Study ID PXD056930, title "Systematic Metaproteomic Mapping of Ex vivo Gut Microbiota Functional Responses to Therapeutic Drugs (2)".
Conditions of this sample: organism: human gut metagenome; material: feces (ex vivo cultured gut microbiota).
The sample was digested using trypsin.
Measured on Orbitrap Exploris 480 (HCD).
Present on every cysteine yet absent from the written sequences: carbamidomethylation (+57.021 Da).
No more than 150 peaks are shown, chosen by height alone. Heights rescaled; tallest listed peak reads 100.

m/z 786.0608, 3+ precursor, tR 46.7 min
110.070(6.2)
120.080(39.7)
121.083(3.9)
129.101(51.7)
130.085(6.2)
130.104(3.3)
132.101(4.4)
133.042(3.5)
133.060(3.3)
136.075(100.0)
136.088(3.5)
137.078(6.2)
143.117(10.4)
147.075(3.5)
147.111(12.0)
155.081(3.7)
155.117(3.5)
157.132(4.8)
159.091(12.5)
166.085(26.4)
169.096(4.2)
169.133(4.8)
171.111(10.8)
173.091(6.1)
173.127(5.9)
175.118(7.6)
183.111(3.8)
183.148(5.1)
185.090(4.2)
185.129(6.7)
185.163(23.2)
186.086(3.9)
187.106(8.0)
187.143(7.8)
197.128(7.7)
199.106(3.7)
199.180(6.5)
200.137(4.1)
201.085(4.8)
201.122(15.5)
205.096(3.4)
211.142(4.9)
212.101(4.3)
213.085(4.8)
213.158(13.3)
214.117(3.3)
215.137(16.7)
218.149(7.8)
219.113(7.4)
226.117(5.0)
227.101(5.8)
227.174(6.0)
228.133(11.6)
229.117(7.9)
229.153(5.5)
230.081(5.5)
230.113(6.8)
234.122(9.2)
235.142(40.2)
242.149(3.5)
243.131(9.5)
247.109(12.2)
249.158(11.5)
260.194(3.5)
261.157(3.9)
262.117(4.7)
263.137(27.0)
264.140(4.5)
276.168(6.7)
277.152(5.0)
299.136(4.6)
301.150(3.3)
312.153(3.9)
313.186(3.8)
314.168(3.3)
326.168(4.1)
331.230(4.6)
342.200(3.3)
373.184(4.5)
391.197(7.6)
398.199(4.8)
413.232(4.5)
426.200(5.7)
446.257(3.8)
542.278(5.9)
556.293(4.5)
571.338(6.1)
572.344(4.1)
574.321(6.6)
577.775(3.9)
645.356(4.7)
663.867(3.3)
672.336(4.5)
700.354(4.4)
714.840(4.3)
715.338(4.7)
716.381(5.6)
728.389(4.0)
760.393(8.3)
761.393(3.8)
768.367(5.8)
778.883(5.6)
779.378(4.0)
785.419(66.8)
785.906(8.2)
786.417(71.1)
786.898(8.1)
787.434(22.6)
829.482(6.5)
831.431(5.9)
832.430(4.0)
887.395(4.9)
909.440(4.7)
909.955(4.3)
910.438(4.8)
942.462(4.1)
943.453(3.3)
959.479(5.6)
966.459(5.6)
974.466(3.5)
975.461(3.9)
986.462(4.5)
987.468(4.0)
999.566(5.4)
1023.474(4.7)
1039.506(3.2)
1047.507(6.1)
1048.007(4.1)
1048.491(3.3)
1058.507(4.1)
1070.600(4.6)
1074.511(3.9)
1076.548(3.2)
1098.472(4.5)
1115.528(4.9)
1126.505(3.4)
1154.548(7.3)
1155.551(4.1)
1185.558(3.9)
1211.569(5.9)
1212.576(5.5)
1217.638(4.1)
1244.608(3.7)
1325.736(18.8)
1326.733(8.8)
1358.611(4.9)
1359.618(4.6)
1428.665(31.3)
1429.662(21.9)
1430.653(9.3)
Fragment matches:
136.075 → imm Y
129.101 → y1-H2O
235.142 → a2
120.080 → imm F
1428.665 → y12
263.137 → b2
1429.662 → y12+i
201.122 → y2-NH3
159.091 → imm W
147.111 → y1
1430.653 → y12+2i
760.393 → y6
218.149 → y2
391.197 → int. YLN
574.321 → y5
130.085 → y1-NH3
137.078 → imm Y+i
1047.507 → y17^2
831.431 → y7
426.200 → b3
778.883 → y13^2
959.479 → y8
398.199 → a3
715.338 → y12^2+i
909.440 → y15^2
331.230 → y3
264.140 → b2+i
714.840 → y12^2
1048.007 → y17^2+i
942.462 → y8-NH3
200.137 → y2-H2O
779.378 → y13^2+i
832.430 → y7+i
121.083 → imm F+i
1074.511 → y9
1185.558 → y10-NH3
446.257 → y4
761.393 → y6+i
130.104 → y1-H2O+i
Peptide call: VYYLNFKPEQDQAWQDLAK [99%]
Modifications: none
Calculated monoisotopic mass: 2355.1535 Da
Error: +3.0 ppm
Bonds covered: 14 of 18
Measured neutral mass: 2355.161 Da
Order not shown by the fragments: V1-Y2, N5-F6, P8-Q10